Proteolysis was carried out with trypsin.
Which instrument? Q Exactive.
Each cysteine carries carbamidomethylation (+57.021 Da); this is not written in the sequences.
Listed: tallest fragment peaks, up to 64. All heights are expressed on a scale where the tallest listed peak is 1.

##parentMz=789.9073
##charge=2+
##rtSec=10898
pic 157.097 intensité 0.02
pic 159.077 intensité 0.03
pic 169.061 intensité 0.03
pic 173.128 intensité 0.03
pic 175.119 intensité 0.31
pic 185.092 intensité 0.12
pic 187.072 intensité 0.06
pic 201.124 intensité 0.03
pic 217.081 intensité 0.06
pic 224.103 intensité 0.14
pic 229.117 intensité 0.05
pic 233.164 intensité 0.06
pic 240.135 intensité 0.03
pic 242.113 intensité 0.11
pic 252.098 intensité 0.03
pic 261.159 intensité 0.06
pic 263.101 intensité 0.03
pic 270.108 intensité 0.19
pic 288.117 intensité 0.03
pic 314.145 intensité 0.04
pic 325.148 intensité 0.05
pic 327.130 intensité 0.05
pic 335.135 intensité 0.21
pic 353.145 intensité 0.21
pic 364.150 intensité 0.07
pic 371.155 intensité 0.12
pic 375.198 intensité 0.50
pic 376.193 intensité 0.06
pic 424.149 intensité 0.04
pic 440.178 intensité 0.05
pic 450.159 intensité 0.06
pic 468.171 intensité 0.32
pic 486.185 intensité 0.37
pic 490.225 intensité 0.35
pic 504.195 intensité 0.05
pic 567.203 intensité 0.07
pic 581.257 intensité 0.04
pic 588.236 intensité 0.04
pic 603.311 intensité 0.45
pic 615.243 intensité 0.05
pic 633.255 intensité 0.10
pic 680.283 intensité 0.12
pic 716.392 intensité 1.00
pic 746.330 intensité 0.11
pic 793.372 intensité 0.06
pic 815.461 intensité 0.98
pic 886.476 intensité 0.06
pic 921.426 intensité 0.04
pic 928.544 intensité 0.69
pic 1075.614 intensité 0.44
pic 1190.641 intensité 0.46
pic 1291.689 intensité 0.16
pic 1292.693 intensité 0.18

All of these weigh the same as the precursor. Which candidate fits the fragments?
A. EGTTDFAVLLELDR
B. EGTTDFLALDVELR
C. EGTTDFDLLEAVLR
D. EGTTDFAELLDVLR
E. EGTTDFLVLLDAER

(E)
The b and y ion matches total 8 for A, 9 for B, 8 for C, 8 for D and 13 for E.

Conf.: very strong, 99%
Peak assignments: {"159.077": "a2", "169.061": "b2-H2O", "175.119": "y1", "187.072": "b2", "201.124": "int(LD-CO)", "217.081": "int(TD)", "229.117": "int(LD)", "233.164": "int(FL-CO)", "261.159": "int(FL)", "263.101": "int(DF)", "270.108": "b3-H2O", "288.117": "b3", "364.150": "int(TDF)", "371.155": "b4-H2O", "375.198": "y3", "486.185": "b5-H2O", "490.225": "y4", "504.195": "b5", "603.311": "y5", "633.255": "b6-H2O", "716.392": "y6", "746.330": "b7-H2O", "815.461": "y7", "928.544": "y8", "1075.614": "y9", "1190.641": "y10", "1291.689": "y11", "1292.693": "y11 iso1"}